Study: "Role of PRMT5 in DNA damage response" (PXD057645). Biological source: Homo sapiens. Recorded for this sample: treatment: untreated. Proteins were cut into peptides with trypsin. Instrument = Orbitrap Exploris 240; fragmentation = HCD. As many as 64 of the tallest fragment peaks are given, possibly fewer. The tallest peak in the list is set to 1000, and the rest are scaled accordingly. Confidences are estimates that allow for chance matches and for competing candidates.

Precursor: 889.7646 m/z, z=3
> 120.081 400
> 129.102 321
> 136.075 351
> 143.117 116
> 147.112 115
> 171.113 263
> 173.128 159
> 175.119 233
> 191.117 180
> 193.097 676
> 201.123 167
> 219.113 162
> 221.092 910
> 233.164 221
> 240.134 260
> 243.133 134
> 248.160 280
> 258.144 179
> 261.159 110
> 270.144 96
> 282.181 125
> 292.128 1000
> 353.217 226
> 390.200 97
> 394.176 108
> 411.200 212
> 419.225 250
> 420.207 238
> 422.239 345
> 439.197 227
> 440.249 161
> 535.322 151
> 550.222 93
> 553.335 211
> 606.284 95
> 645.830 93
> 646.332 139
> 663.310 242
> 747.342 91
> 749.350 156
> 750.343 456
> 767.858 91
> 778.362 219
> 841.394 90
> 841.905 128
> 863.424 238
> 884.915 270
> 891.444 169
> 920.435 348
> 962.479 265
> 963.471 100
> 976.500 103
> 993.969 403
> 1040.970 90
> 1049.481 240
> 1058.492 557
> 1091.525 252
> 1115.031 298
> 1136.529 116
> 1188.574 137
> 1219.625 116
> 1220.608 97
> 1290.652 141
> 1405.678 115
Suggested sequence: VASISLPTSC[+57.0215]ASAGTQC[+57.0215]LISGWGN[+0.9840]TK (strong)
Modifications: carbamidomethylation on C10, carbamidomethylation on C17 and deamidation on N24; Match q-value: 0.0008; Species: Bos taurus; Measured neutral mass: 2666.272 Da
Matched peaks: 129.102 [y1-H2O], 143.117 [a2], 147.112 [y1], 171.113 [b2], 240.134 [b3-H2O], 248.160 [y2], 258.144 [b3], 353.217 [b4-H2O], 420.207 [y4], 440.249 [b5-H2O], 553.335 [b6-H2O], 606.284 [y5], 663.310 [y6], 747.342 [y14 2+], 750.343 [y7], 863.424 [y8], 976.500 [y9], 1136.529 [y10]